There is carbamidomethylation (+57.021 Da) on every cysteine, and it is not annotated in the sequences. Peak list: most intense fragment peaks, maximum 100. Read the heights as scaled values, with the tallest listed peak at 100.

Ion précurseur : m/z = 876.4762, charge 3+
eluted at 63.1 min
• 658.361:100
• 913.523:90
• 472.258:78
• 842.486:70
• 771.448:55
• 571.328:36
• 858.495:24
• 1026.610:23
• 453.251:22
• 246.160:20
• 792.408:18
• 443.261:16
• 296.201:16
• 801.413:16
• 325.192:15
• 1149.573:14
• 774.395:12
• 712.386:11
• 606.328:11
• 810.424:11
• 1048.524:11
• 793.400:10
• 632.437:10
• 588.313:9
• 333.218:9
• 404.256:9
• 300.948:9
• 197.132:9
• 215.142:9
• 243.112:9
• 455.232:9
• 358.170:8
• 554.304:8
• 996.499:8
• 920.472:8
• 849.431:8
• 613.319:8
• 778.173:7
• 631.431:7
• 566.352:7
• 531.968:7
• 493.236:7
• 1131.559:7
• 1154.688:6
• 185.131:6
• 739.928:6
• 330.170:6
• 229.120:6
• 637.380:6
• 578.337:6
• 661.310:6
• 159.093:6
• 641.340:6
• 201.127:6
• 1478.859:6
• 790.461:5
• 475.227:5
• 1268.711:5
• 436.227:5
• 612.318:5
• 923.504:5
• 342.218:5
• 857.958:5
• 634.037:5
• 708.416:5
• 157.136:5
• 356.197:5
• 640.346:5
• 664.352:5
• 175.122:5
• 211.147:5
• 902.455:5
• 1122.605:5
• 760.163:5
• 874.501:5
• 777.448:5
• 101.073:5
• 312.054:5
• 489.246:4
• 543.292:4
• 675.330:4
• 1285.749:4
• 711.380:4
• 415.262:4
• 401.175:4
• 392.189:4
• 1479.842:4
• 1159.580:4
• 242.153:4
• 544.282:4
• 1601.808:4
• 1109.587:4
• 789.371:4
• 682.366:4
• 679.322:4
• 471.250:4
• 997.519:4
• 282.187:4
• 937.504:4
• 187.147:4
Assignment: ITVEYWGAQTPLNQLAAISVPEAR, probability 99%
Modified residues: none | Elemental formula: C119H187N31O36 | Theoretical neutral mass: 2626.3755 Da | Protein: Ribosome-recycling factor (frr, A0A1D2L3J1) | Residues: 40-63 | Precursor neutral mass: 2626.407 Da | Stretches of unproven order: I1-T2, V3-Y5, P11-L12, N13-Q14, P21-E22
Ion assignments: 175.122 is y1, 246.160 is y2, 472.258 is y4, 571.328 is y5, 658.361 is y6, 771.448 is y7, 842.486 is y8, 913.523 is y9, 1026.610 is y10, 1268.711 is y12, 1478.859 is y14, 739.928 is y14 2+, 790.461 is y15 2+, 215.142 is b2, 606.328 is b5, 792.408 is b6, 849.431 is b7, 920.472 is b8, 1048.524 is b9, 1149.573 is b10, 1601.808 is b14, 455.232 is y4-NH3, 554.304 is y5-NH3, 640.346 is y6-H2O, 641.340 is y6-NH3, 197.132 is b2-H2O, 296.201 is b3-H2O, 588.313 is b5-H2O, 774.395 is b6-H2O, 902.455 is b8-H2O, 1131.559 is b10-H2O, 187.147 is a2, 157.136 is LA-CO internal, 185.131 is LA internal, 201.127 is TV internal, 211.147 is PL internal, 229.120 is VE internal, 242.153 is QL internal, 243.112 is NQ internal, 325.192 is PLN internal, 330.170 is TVE internal, 356.197 is LNQ internal, 392.189 is VEY internal, 453.251 is PLNQ internal, 493.236 is TVEY internal, 637.380 is PLNQLA internal, 101.073 is imm. Q, 159.093 is imm. W

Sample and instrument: The sample: material: bacterial cells; medium: meat simulation medium; time: exponential growth phase. The proteins had been digested by trypsin. Fragmentation: HCD; instrument: Q Exactive HF-X.